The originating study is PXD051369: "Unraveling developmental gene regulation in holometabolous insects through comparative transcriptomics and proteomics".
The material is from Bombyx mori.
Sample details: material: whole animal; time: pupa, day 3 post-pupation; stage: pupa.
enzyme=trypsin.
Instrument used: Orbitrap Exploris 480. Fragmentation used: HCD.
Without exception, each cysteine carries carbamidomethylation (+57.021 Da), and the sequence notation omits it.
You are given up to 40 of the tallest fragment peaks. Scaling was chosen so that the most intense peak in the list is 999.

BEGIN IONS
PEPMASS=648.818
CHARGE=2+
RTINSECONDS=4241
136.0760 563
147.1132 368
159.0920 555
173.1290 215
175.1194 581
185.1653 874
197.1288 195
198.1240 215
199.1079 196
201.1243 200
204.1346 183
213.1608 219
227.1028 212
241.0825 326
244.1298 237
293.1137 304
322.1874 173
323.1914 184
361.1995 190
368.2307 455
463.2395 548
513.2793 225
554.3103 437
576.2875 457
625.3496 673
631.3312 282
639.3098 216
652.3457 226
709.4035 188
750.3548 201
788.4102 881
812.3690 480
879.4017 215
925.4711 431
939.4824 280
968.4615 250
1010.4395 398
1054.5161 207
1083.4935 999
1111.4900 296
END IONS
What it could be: {"[+42.0106]-SEVSIETGAYAK": 0.60}
Observed mass: 1295.621 Da
Peak annotations:
Imm-Y	136.08
y1	147.11
b2-H2O	241.08
y9	939.48
y2-NH3	201.12